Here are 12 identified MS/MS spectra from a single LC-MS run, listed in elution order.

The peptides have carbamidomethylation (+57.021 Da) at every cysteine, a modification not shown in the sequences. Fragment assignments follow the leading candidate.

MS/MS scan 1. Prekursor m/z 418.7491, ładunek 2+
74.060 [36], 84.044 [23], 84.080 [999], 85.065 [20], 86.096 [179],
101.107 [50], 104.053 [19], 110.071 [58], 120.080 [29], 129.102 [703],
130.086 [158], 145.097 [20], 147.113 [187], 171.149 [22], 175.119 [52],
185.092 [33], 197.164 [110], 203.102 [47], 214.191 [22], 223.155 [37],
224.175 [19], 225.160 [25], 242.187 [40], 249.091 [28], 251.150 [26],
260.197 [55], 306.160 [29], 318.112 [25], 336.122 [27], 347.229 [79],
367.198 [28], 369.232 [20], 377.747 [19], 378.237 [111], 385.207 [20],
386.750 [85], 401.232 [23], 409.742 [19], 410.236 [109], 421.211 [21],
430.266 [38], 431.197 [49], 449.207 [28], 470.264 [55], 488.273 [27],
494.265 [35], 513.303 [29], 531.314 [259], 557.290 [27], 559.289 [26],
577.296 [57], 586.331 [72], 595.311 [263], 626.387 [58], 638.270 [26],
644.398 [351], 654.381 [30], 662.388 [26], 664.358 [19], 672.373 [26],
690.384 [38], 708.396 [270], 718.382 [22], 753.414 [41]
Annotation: 147.113 y1+, 260.197 y2+, 347.229 y3+, 494.265 y4+, 595.311 y5+, 708.396 y6+, 242.187 b2+, 577.296 b5+, 690.384 b6+, 129.102 y1-H2O+, 130.086 y1-NH3+, 430.266 y4-CH4SO+, 531.314 y5-CH4SO+, 644.398 y6-CH4SO+, 224.175 b2-H2O+, 225.160 b2-NH3+, 513.303 b5-CH4SO+, 559.289 b5-H2O+, 626.387 b6-CH4SO+, 672.373 b6-H2O+, 101.107 a1+, 214.191 a2+, 662.388 a6+, 386.750 precursor-CH4SO++, 409.742 precursor-H2O++, 410.236 precursor-NH3++, 318.112 int. TM[+15.9949]S-H2O, 336.122 int. TM[+15.9949]S, 449.207 int. LTM[+15.9949]S, 74.060 imm T, 84.080 imm K-NH3, 86.096 imm L/I, 104.053 imm M
Best hit: KLTM[+15.9949]SLK
Confidence: near certain, 99%
Modified residues: oxidation on M4
Mass error: -0.1 ppm
Bonds covered: 6 of 6
Protein: Anonymous antigen-1, putative (TGME49_312630, S8ERI9)
Residues: 1493-1499
Organism: Toxoplasma gondii

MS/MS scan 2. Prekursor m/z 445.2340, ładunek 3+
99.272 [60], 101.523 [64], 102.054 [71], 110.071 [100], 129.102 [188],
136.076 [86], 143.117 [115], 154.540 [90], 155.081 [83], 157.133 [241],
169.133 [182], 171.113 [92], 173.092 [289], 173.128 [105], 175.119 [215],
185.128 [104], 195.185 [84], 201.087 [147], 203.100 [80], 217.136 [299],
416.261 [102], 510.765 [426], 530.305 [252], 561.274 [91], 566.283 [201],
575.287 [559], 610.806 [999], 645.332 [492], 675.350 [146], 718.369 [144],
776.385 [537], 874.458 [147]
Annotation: 175.119 y1+, 510.765 y8++, 575.287 y9++, 610.806 y10++, 185.128 b2+, 718.369 y5-NH3+, 874.458 y7-NH3+, 566.283 y9-H2O++, 157.133 a2+, 173.092 int. AE-CO, 201.087 int. AE, 561.274 int. EQFR, 102.054 imm E
Best hit: IAEEGVEQFRR
Confidence: very likely, 90%
Modified residues: none
Mass error: +1.2 ppm
Bonds covered: 4 of 10
Protein: signal-recognition-particle GTPase (TGME49_313100, A0A125YIZ8)
Residues: 243-253
Organism: Toxoplasma gondii

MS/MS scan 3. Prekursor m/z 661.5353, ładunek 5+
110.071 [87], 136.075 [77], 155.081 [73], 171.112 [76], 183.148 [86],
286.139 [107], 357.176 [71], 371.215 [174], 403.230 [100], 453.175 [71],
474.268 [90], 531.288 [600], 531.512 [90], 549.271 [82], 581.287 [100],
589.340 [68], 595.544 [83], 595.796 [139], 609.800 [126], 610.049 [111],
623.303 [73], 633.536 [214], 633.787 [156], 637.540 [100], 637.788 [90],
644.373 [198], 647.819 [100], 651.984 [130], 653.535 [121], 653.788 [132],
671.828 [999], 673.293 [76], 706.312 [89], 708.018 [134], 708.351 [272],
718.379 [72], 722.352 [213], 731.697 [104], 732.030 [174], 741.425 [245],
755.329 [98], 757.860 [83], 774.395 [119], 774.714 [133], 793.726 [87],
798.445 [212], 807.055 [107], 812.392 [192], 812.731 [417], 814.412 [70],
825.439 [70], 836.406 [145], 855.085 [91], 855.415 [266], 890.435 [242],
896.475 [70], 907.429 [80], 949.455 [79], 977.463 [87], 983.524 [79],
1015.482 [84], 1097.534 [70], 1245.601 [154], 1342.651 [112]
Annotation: 403.230 y4+, 474.268 y5+, 531.288 y6+, 644.373 y7+, 741.425 y8+, 371.215 y8++, 798.445 y9+, 983.524 y12+, 453.175 b4+, 647.819 b11++, 977.463 b18++, 651.984 b18+++, 708.018 b20+++, 731.697 b21+++, 774.395 b22+++, 812.392 b24+++, 855.085 b26+++, 110.071 imm H, 708.351 b20+++ 13C, 732.030 b21+++ 13C, 812.731 b24+++ 13C, 855.415 b26+++ 13C
Best hit: GEEHHVQHLLNVHAASHGPAAQGGAGPLGAGAQK
Confidence: very likely, 90%
Modified residues: none
Mass error: -0.1 ppm
Bonds covered: 13 of 33
Protein: RNA recognition motif-containing protein (TGME49_268200, A0A125YJ75)
Residues: 486-519
Organism: Toxoplasma gondii
Probably mixed in: VADALATPPSGEEVKEENK/3 at m/z 662.00, with 171.112 b2+, 286.139 b3+, 357.176 b4+, 1245.601 y11+, 1342.651 y12+

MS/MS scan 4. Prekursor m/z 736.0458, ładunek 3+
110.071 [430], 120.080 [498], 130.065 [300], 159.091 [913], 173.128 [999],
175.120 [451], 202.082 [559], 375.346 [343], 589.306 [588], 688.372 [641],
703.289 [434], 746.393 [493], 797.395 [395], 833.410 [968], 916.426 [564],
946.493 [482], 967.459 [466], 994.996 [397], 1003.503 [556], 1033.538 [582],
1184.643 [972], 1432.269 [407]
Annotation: 175.120 y1+, 589.306 y5+, 688.372 y6+, 1184.643 y11+, 746.393 y14++, 946.493 y18++, 1003.503 y19++, 994.996 y19-NH3++, 173.128 a2+, 110.071 imm H
Best hit: SLNDDAVVHAPSALQVSQQAR
Confidence: very likely, 90%
Modified residues: none
Mass error: +0.8 ppm
Bonds covered: 7 of 20
Protein: Transmembrane protein (TGME49_321690, S8GUJ4)
Residues: 717-737
Organism: Toxoplasma gondii

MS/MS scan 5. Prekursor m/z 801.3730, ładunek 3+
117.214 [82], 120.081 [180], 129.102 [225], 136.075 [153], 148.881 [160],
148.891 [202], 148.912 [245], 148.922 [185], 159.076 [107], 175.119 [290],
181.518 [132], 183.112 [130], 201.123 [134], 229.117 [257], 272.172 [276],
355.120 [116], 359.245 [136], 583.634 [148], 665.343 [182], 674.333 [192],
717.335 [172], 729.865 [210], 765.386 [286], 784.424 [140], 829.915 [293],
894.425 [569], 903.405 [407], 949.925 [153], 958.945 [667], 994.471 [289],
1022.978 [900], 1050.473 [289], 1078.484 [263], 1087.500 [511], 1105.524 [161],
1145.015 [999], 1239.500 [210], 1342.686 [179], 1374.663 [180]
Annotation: 175.119 y1+, 359.245 y3+, 665.343 y12++, 729.865 y13++, 765.386 y14++, 829.915 y15++, 894.425 y16++, 958.945 y17++, 994.471 y18++, 1022.978 y19++, 1087.500 y20++, 1145.015 y21++, 229.117 b2+, 949.925 y17-H2O++, 1078.484 y20-H2O++, 201.123 a2+
Best hit: IDEGAEEEAEARDEAIEADLAR
Confidence: near certain, 99%
Modified residues: none
Mass error: +3.8 ppm
Bonds covered: 12 of 21
Protein: Adenylate cyclase, putative (TGME49_270865, S8EYF2)
Residues: 1886-1907
Organism: Toxoplasma gondii

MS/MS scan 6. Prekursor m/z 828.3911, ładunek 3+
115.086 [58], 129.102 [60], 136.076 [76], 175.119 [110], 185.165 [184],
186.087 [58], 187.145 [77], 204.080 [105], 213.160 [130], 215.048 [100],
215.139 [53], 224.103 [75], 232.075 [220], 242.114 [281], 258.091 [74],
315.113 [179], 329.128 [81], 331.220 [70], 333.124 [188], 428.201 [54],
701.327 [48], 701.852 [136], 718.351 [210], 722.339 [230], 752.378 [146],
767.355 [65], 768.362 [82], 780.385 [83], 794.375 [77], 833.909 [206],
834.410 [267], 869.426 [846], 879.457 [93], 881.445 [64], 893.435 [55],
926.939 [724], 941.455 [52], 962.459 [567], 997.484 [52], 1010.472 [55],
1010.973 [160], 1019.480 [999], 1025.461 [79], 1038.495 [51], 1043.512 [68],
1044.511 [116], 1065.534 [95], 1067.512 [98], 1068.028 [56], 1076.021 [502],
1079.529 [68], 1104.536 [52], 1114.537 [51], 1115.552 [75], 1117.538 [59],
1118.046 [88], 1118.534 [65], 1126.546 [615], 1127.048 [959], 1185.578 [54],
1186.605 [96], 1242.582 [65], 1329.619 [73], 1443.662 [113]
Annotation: 175.119 y1+, 331.220 y2+, 718.351 y5+, 701.852 y12++, 752.378 y13++, 833.909 y14++, 869.426 y15++, 926.939 y16++, 962.459 y17++, 1019.480 y18++, 1076.021 y19++, 1126.546 y20++, 232.075 b2+, 333.124 b3+, 701.327 y5-NH3+, 1010.472 y18-H2O++, 1010.973 y18-NH3++, 1067.512 y19-NH3++, 1117.538 y20-H2O++, 315.113 b3-H2O+, 428.201 b4-H2O+, 204.080 a2+, 185.165 int. LV-CO, 186.087 int. NA, 187.145 int. TL-CO, 213.160 int. LV, 215.139 int. TL, 136.076 imm Y, 834.410 y14++ 13C, 1118.046 y20-H2O++ 13C, 1127.048 y20++ 13C
Best hit: ACTLNADAYTASQALVDEEERR
Confidence: near certain, 99%
Modified residues: only the fixed ones
Mass error: +4.8 ppm
Bonds covered: 12 of 21
Protein: Uncharacterized protein (TGME49_254300, S8FDG7)
Residues: 404-425
Organism: Toxoplasma gondii

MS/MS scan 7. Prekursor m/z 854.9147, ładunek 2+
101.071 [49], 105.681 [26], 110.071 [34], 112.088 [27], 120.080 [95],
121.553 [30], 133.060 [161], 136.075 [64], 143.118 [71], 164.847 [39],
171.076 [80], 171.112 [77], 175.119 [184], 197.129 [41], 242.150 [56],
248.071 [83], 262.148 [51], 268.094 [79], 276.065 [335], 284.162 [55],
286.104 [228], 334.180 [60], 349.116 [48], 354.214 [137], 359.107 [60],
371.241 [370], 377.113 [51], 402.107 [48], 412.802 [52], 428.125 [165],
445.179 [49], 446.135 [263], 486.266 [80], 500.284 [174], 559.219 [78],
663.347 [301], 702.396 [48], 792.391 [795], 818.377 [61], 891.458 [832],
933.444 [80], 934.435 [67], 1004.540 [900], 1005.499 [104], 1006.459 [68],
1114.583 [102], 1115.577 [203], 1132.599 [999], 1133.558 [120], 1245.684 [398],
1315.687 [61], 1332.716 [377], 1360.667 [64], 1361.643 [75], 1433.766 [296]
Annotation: 175.119 y1+, 371.241 y3+, 500.284 y4+, 663.347 y5+, 792.391 y6+, 891.458 y7+, 1004.540 y8+, 1132.599 y9+, 1245.684 y10+, 1332.716 y11+, 1433.766 y12+, 276.065 b2+, 377.113 b3+, 818.377 b7+, 354.214 y3-NH3+, 1114.583 y9-H2O+, 1115.577 y9-NH3+, 1315.687 y11-NH3+, 359.107 b3-H2O+, 446.135 b4-H2O+, 559.219 b5-H2O+, 248.071 a2+, 349.116 a3+, 197.129 int. PV, 242.150 int. LQ, 101.071 imm Q, 112.088 imm R-NH3, 136.075 imm Y
Best hit: DCTSLQLVEYEPVR
Confidence: near certain, 99%
Modified residues: only the fixed ones
Mass error: +0.6 ppm
Bonds covered: 11 of 13
Protein: Protein transport protein SEC23 (TGME49_291680, A0A125YTJ1)
Residues: 42-55
Organism: Toxoplasma gondii

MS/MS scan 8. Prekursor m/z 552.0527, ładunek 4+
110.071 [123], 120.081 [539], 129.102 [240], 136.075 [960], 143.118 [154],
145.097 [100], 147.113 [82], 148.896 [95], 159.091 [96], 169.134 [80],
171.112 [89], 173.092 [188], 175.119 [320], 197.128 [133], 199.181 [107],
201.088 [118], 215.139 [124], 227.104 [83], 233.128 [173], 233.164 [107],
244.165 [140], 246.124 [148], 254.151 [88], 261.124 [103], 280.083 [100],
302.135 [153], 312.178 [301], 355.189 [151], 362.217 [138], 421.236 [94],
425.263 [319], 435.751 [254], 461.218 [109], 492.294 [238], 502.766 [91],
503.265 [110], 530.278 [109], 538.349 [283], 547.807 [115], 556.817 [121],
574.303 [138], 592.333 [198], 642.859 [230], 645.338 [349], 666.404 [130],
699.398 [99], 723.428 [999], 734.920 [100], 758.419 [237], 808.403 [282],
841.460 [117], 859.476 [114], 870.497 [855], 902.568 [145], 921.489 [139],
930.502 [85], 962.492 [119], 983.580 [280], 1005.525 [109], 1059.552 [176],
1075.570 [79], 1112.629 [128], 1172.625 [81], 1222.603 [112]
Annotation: 175.119 y1+, 312.178 y2+, 425.263 y3+, 538.349 y4+, 666.404 y5+, 723.428 y6+, 362.217 y6++, 870.497 y7+, 435.751 y7++, 983.580 y8+, 492.294 y8++, 1112.629 y9+, 556.817 y9++, 592.333 y10++, 642.859 y11++, 699.398 y12++, 734.920 y13++, 261.124 b2+, 808.403 b7+, 921.489 b8+, 1222.603 b11+, 547.807 y9-H2O++, 502.766 b9-H2O++, 1075.570 b10-H2O+, 233.128 a2+, 145.097 int. TA-CO, 173.092 int. TA, 197.128 int. LT-H2O, 201.088 int. AE, 215.139 int. LT, 302.135 int. TAE, 461.218 int. PPHE, 574.303 int. PPHEL, 645.338 int. PPHELA, 110.071 imm H, 120.081 imm F, 136.075 imm Y, 503.265 b9-H2O++ 13C
Best hit: YPPHELALTAELFGQLIHR
Confidence: near certain, 99%
Modified residues: none
Mass error: +3.4 ppm
Bonds covered: 14 of 18
Protein: CCR4-Not complex component, Not1 protein (TGME49_291140, S8F3L0)
Residues: 222-240
Organism: Toxoplasma gondii

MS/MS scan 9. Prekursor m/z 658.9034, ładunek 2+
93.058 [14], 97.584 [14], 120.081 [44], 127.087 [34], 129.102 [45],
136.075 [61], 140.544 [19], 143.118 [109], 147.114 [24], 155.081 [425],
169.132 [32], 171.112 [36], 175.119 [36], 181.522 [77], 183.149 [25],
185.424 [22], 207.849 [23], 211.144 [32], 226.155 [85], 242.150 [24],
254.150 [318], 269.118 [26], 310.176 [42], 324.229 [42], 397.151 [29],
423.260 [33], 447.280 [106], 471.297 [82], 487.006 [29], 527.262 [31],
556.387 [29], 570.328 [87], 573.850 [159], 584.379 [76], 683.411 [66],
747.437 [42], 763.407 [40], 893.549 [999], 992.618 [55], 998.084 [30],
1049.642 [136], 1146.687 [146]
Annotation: 147.114 y1+, 310.176 y2+, 423.260 y3+, 570.328 y4+, 683.411 y5+, 893.549 y7+, 447.280 y7++, 992.618 y8+, 1049.642 y9+, 1146.687 y10+, 573.850 y10++, 171.112 b2+, 129.102 y1-H2O+, 143.118 a2+, 127.087 int. PG-CO, 155.081 int. PG, 183.149 int. PL-CO, 211.144 int. PL, 254.150 int. VPG, 324.229 int. PLI, 471.297 int. PLIF, 584.379 int. PLIFL, 120.081 imm F, 136.075 imm Y
Best hit: AVPGVPLIFLYK
Confidence: near certain, 99%
Modified residues: none
Mass error: +1.4 ppm
Bonds covered: 9 of 11
Protein: U3 snoRNP, related protein (TGME49_292190, S8F3R9)
Residues: 378-389
Organism: Toxoplasma gondii

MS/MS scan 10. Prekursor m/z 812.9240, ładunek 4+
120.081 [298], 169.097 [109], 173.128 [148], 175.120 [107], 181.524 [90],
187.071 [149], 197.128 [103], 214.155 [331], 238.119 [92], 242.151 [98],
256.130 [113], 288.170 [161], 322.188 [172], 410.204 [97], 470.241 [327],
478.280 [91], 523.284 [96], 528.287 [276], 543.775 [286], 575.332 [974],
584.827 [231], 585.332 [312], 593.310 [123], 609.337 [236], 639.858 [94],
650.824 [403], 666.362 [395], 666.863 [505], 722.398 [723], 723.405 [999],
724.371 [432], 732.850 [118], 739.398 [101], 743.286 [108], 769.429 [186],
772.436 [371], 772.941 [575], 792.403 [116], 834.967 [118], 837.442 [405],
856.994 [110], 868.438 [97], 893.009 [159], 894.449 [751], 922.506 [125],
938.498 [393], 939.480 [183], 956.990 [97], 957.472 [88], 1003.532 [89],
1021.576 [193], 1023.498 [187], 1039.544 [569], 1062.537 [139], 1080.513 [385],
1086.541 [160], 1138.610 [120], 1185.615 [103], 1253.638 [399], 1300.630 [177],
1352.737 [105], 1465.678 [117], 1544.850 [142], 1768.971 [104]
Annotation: 175.120 y1+, 322.188 y2+, 478.280 y4+, 575.332 y5+, 288.170 y5++, 722.398 y6+, 894.449 y8+, 1023.498 y9+, 1080.513 y10+, 732.850 y14++, 242.151 b2+, 523.284 b5+, 893.009 b16++, 639.858 b12-H2O++, 834.967 b15-NH3++, 214.155 a2+, 238.119 int. PAS-H2O, 256.130 int. PAS, 410.204 int. PPSQ, 120.081 imm F
Best hit: QLPPSQIPGLQHIYIVPASEGEGDFPGVFR
Confidence: very likely, 90%
Modified residues: none
Mass error: +0.1 ppm
Bonds covered: 11 of 29
Protein: Rhoptry neck protein RON8 (RON8, S8F1T4)
Residues: 2082-2111
Organism: Toxoplasma gondii
Probably mixed in: KCHSLIEAFVDVTTLDGYTLR/3 at m/z 813.42, with 609.337 y5+, 739.398 b6+, 868.438 b7+, 938.498 y8+, 939.480 b8+, 1039.544 y9+, 1086.541 b9+, 1138.610 y10+, 1185.615 b10+, 1253.638 y11+

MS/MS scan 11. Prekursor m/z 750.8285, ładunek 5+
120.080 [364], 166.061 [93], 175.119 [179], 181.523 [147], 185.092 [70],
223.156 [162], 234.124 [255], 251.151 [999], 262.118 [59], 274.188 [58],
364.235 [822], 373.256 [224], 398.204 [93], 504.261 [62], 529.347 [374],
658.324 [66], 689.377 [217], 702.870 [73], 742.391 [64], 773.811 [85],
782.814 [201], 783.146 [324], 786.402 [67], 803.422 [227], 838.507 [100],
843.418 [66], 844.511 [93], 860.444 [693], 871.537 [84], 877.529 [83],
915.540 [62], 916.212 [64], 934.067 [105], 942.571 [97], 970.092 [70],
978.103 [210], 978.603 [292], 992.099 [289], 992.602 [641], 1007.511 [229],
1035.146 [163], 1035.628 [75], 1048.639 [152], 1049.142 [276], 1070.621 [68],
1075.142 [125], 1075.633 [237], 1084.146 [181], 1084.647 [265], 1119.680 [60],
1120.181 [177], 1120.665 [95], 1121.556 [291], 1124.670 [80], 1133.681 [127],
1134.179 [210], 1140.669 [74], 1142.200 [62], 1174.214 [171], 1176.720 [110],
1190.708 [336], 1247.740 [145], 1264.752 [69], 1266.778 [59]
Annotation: 175.119 y1+, 274.188 y2+, 373.256 y3+, 529.347 y5+, 689.377 y6+, 803.422 y7+, 860.444 y8+, 1007.511 y9+, 504.261 y9++, 1121.556 y10+, 251.151 b2+, 364.235 b3+, 782.814 b22+++, 786.402 y7-NH3+, 843.418 y8-NH3+, 223.156 a2+, 185.092 int. SP, 234.124 int. NF-CO, 262.118 int. NF, 398.204 int. PSVN, 120.080 imm F, 783.146 b22+++ 13C
Best hit: LHLPIGLFIRPLAPIRPGSPTVPSVNFGNCGVVVR
Confidence: very likely, 90%
Modified residues: only the fixed ones
Mass error: -0.5 ppm
Bonds covered: 12 of 34
Protein: Transport protein Sec24, putative (TGME49_277000, A0A125YZT1)
Residues: 196-230
Organism: Toxoplasma gondii

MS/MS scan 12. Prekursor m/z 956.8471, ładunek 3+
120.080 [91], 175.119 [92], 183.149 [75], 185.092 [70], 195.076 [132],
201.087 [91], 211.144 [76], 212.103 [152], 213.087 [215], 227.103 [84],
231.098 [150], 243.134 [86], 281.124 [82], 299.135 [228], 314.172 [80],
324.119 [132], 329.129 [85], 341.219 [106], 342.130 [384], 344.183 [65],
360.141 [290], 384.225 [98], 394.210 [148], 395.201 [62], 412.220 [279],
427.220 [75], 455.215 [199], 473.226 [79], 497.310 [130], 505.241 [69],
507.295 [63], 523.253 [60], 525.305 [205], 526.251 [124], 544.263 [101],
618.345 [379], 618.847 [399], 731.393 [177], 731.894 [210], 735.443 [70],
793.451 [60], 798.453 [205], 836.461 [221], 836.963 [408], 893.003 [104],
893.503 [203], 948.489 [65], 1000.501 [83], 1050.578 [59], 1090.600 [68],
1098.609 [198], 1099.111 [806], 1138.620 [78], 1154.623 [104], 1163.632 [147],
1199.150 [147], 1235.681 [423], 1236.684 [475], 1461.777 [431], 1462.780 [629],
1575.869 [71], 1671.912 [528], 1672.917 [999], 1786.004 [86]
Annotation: 175.119 y1+, 798.453 y6+, 1138.620 y9+, 1235.681 y10+, 618.345 y10++, 1461.777 y12+, 731.393 y12++, 1671.912 y14+, 836.461 y14++, 893.003 y15++, 1098.609 y19++, 231.098 b2+, 360.141 b3+, 473.226 b4+, 544.263 b5+, 1154.623 y20-NH3++, 213.087 b2-H2O+, 342.130 b3-H2O+, 455.215 b4-H2O+, 526.251 b5-H2O+, 281.124 int. PNS-H2O, 299.135 int. PNS, 314.172 int. ELA, 344.183 int. TEL, 412.220 int. PNSL, 525.305 int. PNSLL, 120.080 imm F, 618.847 y10++ 13C, 731.894 y12++ 13C, 836.963 y14++ 13C, 893.503 y15++ 13C, 1236.684 y10+ 13C, 1462.780 y12+ 13C, 1672.917 y14+ 13C
Best hit: ETELAEPNSLLPLPEPPKDSFLLYR
Confidence: very likely, 90%
Modified residues: none
Mass error: +8.3 ppm
Bonds covered: 12 of 24
Protein: Transcription initiation factor TFIID subunit TAF5 (TAF5, S8FCN0)
Residues: 468-492
Organism: Toxoplasma gondii

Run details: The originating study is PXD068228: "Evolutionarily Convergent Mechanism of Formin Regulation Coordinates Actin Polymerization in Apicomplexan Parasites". Sample source (organism): Toxoplasma gondii ME49. Proteolytic enzyme: trypsin. Tandem mass spectra were obtained on Orbitrap Eclipse.